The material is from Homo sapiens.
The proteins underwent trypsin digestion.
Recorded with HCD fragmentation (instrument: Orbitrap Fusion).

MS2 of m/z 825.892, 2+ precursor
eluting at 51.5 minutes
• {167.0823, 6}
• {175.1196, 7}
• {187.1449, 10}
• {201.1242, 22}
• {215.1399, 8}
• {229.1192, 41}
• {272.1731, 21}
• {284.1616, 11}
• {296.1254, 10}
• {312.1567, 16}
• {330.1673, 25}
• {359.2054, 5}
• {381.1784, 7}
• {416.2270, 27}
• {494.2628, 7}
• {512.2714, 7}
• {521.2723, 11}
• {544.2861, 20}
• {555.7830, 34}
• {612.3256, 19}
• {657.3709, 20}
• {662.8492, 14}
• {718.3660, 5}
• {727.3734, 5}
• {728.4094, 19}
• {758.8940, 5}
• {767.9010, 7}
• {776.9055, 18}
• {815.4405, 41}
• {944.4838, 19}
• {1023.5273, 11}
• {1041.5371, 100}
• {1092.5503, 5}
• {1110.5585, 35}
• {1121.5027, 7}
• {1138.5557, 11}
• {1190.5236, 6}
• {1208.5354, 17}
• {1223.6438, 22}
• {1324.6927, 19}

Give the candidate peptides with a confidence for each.
VETLS(ph)PESALQGSPR (0.99)

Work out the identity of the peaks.
175.1196: y1, 272.1731: y2, 359.2054: y3, 416.2270: y4, 544.2861: y5, 657.3709: y6, 728.4094: y7, 815.4405: y8, 944.4838: y9, 1041.5371: y10, 521.2723: y10 2+, 1208.5354: y11, 229.1192: b2, 330.1673: b3, 1023.5273: y10-H2O, 1110.5585: y11-H3PO4, 1190.5236: y11-H2O, 555.7830: y11-H3PO4 2+, 1223.6438: y12-H3PO4, 612.3256: y12-H3PO4 2+, 1324.6927: y13-H3PO4, 662.8492: y13-H3PO4 2+, 727.3734: y14-H3PO4 2+, 312.1567: b3-H2O, 512.2714: b5-H3PO4, 201.1242: a2, 776.9055: parent-H3PO4 2+, 187.1449: int(TL-CO), 215.1399: int(TL)

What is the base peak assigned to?
m/z 1041.5371 represents y10, namely the last 10 residues (PESALQGSPR), charge 1+.

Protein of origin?
Forkhead box protein C2 (FOXC2, Q99958), residues 228 to 242.

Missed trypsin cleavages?
No, none.